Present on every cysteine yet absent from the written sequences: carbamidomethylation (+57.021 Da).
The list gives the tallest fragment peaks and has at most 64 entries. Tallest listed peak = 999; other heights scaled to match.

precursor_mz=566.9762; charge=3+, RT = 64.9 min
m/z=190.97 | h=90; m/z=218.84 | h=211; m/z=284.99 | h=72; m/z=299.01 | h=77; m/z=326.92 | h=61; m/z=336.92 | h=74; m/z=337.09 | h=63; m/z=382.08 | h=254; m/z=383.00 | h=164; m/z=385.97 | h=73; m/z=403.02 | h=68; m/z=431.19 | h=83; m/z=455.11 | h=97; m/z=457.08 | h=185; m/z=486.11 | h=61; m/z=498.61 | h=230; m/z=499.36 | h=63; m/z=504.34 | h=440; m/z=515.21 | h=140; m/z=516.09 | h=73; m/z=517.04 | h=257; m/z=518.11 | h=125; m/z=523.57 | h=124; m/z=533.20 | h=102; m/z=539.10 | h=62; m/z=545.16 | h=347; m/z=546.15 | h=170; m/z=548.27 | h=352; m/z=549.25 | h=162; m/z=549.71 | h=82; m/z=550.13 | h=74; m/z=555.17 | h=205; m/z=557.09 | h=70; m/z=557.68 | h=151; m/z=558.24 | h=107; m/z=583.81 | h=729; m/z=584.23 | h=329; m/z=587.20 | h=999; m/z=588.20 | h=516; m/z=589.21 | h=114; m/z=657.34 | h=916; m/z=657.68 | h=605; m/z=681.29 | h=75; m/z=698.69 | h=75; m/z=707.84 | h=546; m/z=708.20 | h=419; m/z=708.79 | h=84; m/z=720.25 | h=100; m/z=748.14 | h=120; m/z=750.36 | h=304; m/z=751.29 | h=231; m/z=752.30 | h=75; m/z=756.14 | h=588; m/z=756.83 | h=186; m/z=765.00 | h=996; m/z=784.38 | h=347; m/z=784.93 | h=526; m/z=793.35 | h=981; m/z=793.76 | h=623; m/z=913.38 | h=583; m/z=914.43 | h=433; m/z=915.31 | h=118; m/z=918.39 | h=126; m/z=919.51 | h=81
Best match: LGNTFAVSEVLHGNLK [0.99]
Calculated monoisotopic mass: 1697.9101 Da; Intensity explained: 32%; Bond coverage: 11 of 15; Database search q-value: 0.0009; Order taken from the database: E9-V10, L11-H12, G13-N14, L15-K16
Peaks accounted for:
* 765.00 = y14++
* 793.35 = y15++
* 657.34 = y12++
* 583.81 = y11++
* 707.84 = y13++
* 548.27 = y10++
* 498.61 = y9++
* 515.21 = b5-H2O
* 533.20 = b5
* 720.25 = b14++
* 455.11 = y8++
* 431.19 = y4
* 681.29 = y6

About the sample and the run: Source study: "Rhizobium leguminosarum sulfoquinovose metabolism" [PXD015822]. The sample was obtained from Rhizobium cf. leguminosarum. Experimental condition: material: whole cell lysate; treatment: sulfoquinovose. Enzyme: trypsin. Instrument and fragmentation method: LTQ Orbitrap Elite, CID. The fragment scans are low resolution (about ±0.5 m/z).